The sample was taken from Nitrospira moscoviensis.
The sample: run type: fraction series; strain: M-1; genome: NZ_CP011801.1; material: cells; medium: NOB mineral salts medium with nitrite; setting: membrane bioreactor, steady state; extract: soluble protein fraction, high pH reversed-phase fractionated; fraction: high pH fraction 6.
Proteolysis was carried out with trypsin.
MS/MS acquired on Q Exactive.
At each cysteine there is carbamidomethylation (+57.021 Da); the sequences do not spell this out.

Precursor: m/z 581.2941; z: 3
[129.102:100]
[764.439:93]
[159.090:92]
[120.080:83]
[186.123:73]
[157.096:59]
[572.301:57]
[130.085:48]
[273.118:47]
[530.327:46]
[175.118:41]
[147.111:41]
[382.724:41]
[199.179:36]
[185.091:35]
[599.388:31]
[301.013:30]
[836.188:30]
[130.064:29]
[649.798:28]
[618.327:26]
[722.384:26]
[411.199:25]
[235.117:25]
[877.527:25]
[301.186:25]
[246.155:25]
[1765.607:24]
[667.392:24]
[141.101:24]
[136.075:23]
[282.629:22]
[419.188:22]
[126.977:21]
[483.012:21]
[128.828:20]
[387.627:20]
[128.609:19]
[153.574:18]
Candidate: SPDGGQHWLPHNVGLK 90%
Calculated monoisotopic mass: 1740.8696 Da | Matched intensity: 41% | Bonds covered: 6 of 15 | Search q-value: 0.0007 | Source protein: BNR repeat protein (NITMOv2_0429, A0A0K2G7F3) | Protein positions: 103-118 | Residues the ladder does not order: S1-P2, D3-W8, N12-L15
Ion assignments:
147.111 y1
530.327 y5
667.392 y6
764.439 y7
382.724 y7 2+
877.527 y8
185.091 b2
129.102 y1-H2O
130.085 y1-NH3
157.096 a2
159.090 imm(W)